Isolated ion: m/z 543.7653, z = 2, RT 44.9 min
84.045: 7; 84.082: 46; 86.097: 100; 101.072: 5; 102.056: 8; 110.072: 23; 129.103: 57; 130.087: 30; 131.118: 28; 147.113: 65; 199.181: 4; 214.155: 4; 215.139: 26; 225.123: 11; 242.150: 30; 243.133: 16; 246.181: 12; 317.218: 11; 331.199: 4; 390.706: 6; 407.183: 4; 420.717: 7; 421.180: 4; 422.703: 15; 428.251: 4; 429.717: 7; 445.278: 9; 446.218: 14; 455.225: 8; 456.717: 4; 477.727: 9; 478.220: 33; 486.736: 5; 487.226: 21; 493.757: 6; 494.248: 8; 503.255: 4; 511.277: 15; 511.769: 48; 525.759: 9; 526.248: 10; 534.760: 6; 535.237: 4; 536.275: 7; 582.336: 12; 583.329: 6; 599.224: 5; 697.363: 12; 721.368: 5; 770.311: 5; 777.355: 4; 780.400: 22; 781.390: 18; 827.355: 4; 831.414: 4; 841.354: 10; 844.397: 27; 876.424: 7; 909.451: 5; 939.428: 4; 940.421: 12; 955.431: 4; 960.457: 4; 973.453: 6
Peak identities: 147.113 = y1, 246.181 = y2, 317.218 = y3, 445.278 = y4, 582.336 = y5, 697.363 = y6, 844.397 = y7, 422.703 = y7 2+, 487.226 = y8 2+, 243.133 = b2, 770.311 = b6, 841.354 = b7, 421.180 = b7 2+, 940.421 = b8, 129.103 = y1-H2O, 130.087 = y1-NH3, 428.251 = y4-NH3, 780.400 = y7-CH4SO, 390.706 = y7-CH4SO 2+, 955.431 = y8-H2O, 455.225 = y8-CH4SO 2+, 478.220 = y8-H2O 2+, 225.123 = b2-H2O, 777.355 = b7-CH4SO, 876.424 = b8-CH4SO, 215.139 = a2, 511.769 = parent-CH4SO 2+, 534.760 = parent-H2O 2+, 84.045 = Imm-Q-NH3, 84.082 = Imm-K-NH3, 86.097 = Imm-L/I, 101.072 = Imm-Q, 110.072 = Imm-H
Likeliest peptide: LQ[Deamidated]M[Oxidation]DHQAVK
Reliability: 99%
Modifications: deamidation on Q2 and oxidation on M3; Elemental formula: C45H75N13O16S; Precursor error: -1.4 ppm; Intensity explained: 73%; Bonds covered: 8 of 8; From protein: 5'-3' exoribonuclease 1 (XRN1, P22147); Residues: 972-980; Organism: Saccharomyces cerevisiae; Order not fixed by the main ion series: none

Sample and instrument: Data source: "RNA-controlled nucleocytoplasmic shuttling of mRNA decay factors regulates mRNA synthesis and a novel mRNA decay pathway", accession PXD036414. The material is from Saccharomyces cerevisiae. Experimental condition: treatment: anti-FLAG pull-down (bait Xrn1-FLAG); extract: SDS-PAGE in-gel tryptic digest. Cleaved with trypsin. Acquisition details: instrument Q Exactive, fragmentation HCD.